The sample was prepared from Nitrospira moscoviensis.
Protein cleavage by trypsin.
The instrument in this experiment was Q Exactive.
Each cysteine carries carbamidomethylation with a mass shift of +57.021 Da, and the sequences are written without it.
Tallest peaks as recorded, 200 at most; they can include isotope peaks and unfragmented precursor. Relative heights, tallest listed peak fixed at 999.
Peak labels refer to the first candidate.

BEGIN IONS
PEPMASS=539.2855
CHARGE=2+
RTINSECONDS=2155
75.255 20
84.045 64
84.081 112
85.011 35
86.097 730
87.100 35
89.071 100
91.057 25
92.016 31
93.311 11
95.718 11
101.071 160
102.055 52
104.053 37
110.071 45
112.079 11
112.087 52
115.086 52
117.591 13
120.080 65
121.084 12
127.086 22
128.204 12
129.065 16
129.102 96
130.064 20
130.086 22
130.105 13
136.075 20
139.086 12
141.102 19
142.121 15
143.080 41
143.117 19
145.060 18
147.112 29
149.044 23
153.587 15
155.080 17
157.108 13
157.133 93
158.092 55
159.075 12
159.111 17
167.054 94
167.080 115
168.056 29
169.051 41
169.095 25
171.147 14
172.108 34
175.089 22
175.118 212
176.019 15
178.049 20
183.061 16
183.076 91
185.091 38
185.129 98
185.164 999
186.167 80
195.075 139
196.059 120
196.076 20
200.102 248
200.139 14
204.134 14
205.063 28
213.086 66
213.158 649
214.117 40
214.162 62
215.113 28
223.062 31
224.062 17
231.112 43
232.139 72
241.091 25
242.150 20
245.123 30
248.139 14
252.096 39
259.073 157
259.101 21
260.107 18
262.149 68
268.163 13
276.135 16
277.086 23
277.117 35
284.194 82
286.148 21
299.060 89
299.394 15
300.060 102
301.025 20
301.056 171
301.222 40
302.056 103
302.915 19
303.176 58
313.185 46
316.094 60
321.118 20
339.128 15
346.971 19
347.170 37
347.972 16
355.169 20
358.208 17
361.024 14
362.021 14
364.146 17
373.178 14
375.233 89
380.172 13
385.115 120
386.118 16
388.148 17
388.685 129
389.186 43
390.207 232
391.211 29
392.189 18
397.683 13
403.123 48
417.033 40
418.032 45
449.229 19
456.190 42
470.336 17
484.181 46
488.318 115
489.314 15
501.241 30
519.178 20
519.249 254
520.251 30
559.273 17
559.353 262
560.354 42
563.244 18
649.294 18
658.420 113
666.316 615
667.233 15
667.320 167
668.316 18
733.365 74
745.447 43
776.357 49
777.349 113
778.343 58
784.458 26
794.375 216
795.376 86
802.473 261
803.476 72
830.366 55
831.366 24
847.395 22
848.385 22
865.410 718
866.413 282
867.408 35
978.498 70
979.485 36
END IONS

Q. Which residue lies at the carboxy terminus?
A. R, that is, arginine.

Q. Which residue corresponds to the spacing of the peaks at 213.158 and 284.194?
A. Between the peaks lies a gap of 71.036, matching alanine (A), for which the residue mass is 71.037.

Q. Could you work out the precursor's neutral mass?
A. Neutral mass = 2 × (m/z − 1.00728) = 1076.556 Da.

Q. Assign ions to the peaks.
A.
- y1, 175.118
- y2, 232.139
- y3, 303.176
- y4, 390.207
- y5, 519.249
- y6, 666.316
- y7, 794.375
- y8, 865.410
- y9, 978.498
- b2, 213.158
- b3, 284.194
- y1-H2O, 157.108
- y1-NH3, 158.092
- y2-NH3, 215.113
- y3-NH3, 286.148
- y4-NH3, 373.178
- y5-H2O, 501.241
- y6-NH3, 649.294
- y7-H2O, 776.357
- y7-NH3, 777.349
- y7-H2O²⁺, 388.685
- y8-H2O, 847.395
- y8-NH3, 848.385
- a2, 185.164
- int. AG, 129.065
- int. LA-CO, 157.133
- int. SA, 159.075
- int. AQ-CO, 172.108
- int. LA, 185.129
- int. AQ, 200.102
- int. QF-CO, 248.139
- int. QF, 276.135
- int. FE, 277.117
- int. LAQ, 313.185
- int. AQF, 347.170
- int. FES, 364.146
- immonium E-H2O, 84.045
- immonium L/I, 86.097
- immonium Q, 101.071
- immonium E, 102.055
- immonium R-NH3, 112.087
- immonium F, 120.080
- immonium L/I iso1, 87.100
- immonium F iso1, 121.084
- a2 iso1, 186.167
- b2 iso1, 214.162
- y7-H2O²⁺ iso1, 389.186
- y4 iso1, 391.211
- y5 iso1, 520.251
- y6 iso1, 667.320
- y7 iso1, 795.376
- y8 iso1, 866.413

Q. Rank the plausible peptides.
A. VLAQFESAGR
Confidence: almost certain